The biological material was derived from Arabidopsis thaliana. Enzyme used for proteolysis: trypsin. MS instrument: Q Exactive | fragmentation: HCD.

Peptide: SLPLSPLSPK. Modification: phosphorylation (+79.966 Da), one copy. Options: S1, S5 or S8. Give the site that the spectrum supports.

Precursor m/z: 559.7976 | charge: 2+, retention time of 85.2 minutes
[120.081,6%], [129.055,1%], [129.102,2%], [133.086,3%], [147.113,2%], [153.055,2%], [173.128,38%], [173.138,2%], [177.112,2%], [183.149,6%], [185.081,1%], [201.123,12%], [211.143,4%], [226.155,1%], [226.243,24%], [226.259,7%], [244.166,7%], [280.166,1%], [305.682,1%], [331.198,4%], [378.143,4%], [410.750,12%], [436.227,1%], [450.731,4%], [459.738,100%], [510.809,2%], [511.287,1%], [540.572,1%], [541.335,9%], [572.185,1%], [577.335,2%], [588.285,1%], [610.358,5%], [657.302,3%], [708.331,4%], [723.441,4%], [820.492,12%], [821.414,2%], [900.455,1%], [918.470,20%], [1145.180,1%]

S5, not S8, is consistent with y3+ at 331.198 and y5+ at 541.335. b2+ at 201.123, y8++ at 459.738 and y8+ at 918.470 will fit S5 but will not fit S1. The site turns out to be S5: SLPLS[Phospho]PLSPK.

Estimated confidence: 99%
Peaks accounted for: 129.10 y1-H2O+; 147.11 y1+; 173.13 a2+; 183.15 int. LP-CO; 201.12 b2+; 211.14 int. LP; 226.16 y2-H2O+; 244.17 y2+; 280.17 b3-H2O+; 305.68 y6-H3PO4++; 331.20 y3+; 378.14 int. PLS[Phospho]; 410.75 y8-H3PO4++; 450.73 y8-H2O++; 459.74 y8++; 510.81 precursor-H3PO4++; 541.34 y5+; 577.34 b6-H3PO4+; 610.36 y6-H3PO4+; 657.30 b6-H2O+; 708.33 y6+; 723.44 y7-H3PO4+; 820.49 y8-H3PO4+; 821.41 y7+; 900.46 y8-H2O+; 918.47 y8+